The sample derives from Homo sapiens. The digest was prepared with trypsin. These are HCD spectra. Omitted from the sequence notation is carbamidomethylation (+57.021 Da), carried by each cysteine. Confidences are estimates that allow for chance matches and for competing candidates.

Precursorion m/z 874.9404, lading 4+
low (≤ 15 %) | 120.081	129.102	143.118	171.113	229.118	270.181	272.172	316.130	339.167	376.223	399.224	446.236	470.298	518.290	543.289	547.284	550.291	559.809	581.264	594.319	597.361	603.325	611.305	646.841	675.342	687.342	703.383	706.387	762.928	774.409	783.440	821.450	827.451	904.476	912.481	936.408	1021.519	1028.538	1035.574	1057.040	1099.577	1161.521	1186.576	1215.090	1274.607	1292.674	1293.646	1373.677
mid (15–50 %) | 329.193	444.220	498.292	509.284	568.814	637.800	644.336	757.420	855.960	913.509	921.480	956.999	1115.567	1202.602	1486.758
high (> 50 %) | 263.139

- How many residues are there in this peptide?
  34 amino acid residues.

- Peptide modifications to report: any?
  None.

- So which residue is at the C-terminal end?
  Arginine, written R.

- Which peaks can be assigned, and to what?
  {"143.118": "a2", "171.113": "b2", "270.181": "b3", "272.172": "y2", "399.224": "b4", "446.236": "y4", "470.298": "a5", "498.292": "b5", "547.284": "y5", "550.291": "y10++", "597.361": "b6", "675.342": "y6", "706.387": "y13++", "762.928": "y14++", "774.409": "y7", "783.440": "b7", "827.451": "y15++", "855.960": "y16++", "912.481": "b8", "921.480": "y17++", "956.999": "y18++", "1021.519": "y19++", "1057.040": "y20++", "1099.577": "y10", "1186.576": "y23++", "1215.090": "y24++"}

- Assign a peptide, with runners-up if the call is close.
  #1 GIVEVVWEGVGGSDAEAMGEIGRVPEVVQTSSPR | 0.99